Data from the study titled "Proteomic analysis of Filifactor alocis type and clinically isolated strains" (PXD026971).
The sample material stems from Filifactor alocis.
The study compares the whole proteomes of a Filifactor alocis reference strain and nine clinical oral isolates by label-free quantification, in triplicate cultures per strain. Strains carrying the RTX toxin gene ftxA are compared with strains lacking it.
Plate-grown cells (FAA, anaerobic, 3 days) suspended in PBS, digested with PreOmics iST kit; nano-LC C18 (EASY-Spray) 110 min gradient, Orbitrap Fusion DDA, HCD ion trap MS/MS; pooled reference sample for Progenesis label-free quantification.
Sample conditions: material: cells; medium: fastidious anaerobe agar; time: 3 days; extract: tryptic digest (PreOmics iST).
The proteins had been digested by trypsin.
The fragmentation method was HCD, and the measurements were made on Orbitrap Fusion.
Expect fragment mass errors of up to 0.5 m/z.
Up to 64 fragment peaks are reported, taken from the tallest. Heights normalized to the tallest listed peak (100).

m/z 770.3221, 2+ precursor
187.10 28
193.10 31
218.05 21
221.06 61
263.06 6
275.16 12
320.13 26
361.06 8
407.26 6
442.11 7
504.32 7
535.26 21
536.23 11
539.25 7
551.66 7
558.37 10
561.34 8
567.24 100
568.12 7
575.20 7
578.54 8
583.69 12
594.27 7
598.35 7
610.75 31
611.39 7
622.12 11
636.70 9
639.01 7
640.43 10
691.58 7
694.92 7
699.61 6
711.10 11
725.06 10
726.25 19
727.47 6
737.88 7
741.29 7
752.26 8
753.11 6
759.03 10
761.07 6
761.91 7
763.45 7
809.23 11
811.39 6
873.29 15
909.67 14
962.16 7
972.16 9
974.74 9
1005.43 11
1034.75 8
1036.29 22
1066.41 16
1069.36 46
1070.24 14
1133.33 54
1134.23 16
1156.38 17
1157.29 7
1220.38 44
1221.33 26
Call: GYVSPYM[Oxidation]STDM[Oxidation]EK
ID confidence: 99%
Other possibilities: none in contention
Formula: C65H98N14O25S2
Precursor error: +1.8 ppm
Explained intensity: 49%
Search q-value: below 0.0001
Protein match: Chaperonin GroEL (groEL, D6GT67)
Taxon: Filifactor alocis
Precursor neutral mass: 1538.630 Da
Peaks accounted for: 193.10 -> a2 | 221.06 -> b2 | 320.13 -> b3 | 407.26 -> b4 | 504.32 -> b5 | 558.37 -> y9-H2O++ | 567.24 -> y9++ | 610.75 -> y10++ | 622.12 -> y5-NH3 | 726.25 -> y6 | 873.29 -> y7 | 1036.29 -> y8 | 1133.33 -> y9 | 1134.23 -> y9 isotope | 1220.38 -> y10 | 1221.33 -> y10 isotope